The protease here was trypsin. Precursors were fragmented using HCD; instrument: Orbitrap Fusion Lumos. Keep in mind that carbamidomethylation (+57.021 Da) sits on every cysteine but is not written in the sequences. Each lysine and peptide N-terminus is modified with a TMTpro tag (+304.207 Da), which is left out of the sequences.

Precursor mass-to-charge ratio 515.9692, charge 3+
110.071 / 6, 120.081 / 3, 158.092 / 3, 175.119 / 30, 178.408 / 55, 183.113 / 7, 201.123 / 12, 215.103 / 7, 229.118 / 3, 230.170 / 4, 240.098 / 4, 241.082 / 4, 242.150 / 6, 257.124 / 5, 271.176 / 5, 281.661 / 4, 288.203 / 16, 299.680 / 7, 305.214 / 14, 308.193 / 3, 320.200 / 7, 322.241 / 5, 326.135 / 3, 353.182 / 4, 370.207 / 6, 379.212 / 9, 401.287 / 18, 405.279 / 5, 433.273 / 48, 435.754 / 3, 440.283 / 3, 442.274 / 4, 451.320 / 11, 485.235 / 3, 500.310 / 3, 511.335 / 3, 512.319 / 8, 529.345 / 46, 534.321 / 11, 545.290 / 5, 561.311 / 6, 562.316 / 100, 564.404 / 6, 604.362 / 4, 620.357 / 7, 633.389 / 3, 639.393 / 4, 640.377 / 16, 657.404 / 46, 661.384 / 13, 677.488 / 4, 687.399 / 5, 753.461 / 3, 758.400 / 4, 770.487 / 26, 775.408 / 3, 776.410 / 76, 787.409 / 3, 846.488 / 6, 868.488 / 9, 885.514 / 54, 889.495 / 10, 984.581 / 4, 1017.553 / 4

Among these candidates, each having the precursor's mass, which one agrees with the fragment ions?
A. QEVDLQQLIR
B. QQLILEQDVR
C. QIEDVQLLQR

Best fit: A
Per candidate, the matched b and y ions number 14 for A, 2 for B and 6 for C.

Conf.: 0.99
Ion assignments:
mz,ion
158.092,y1-NH3
175.119,y1
201.123,int(EV-CO)
215.103,int(VD)
229.118,int(EV)
242.150,int(LQ)
257.124,int(QQ)
271.176,y2-NH3
288.203,y2
305.214,intact tag
370.207,int(LQQ)
401.287,y3
405.279,a1
433.273,b1
485.235,int(DLQQ)
511.335,y4-H2O
512.319,y4-NH3
529.345,y4
534.321,a2
545.290,b2-NH3
562.316,b2
633.389,a3
640.377,y5-NH3
657.404,y5
661.384,b3
753.461,y6-NH3
758.400,b4-H2O
770.487,y6
776.410,b4
868.488,y7-NH3
885.514,y7
889.495,b5
984.581,y8
1017.553,b6